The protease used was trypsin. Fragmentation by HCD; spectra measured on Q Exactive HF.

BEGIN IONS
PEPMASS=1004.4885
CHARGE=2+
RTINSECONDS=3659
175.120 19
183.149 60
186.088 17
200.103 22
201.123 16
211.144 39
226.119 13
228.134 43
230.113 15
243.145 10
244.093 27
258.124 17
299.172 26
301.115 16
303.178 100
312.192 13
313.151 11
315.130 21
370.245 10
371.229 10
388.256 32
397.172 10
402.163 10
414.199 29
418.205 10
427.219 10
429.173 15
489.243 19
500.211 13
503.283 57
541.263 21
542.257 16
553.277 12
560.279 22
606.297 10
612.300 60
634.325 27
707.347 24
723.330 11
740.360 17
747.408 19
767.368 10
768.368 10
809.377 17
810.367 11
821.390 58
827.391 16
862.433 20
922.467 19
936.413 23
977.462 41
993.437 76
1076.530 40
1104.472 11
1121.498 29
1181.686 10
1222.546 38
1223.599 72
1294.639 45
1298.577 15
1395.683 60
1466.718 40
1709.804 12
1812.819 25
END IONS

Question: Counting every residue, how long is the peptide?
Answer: Number of residues: 18.

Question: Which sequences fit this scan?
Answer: INADQATAFVDDLMN[+0.9840]QIK
Estimated probability: 99%
Other contenders: n/a

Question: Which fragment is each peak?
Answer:
- NA internal, 186.088
- QA internal, 200.103
- b2, 228.134
- DQ internal, 244.093
- b3, 299.172
- NAD internal, 301.115
- ADQ internal, 315.130
- y3-H2O, 370.245
- y3-NH3, 371.229
- y3, 388.256
- b4-NH3, 397.172
- b4, 414.199
- NADQ internal, 429.173
- y4, 503.283
- b5, 542.257
- y10 2+, 612.300
- y5, 634.325
- y6, 747.408
- b8-H2O, 767.368
- y7, 862.433
- y8, 977.462
- y9, 1076.530
- y10, 1223.599
- y11, 1294.639
- y12, 1395.683
- y13, 1466.718
- y15, 1709.804

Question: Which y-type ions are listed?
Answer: y3, y4, y5, y6, y7, y8, y9, y10, y11, y12, y13 and y15.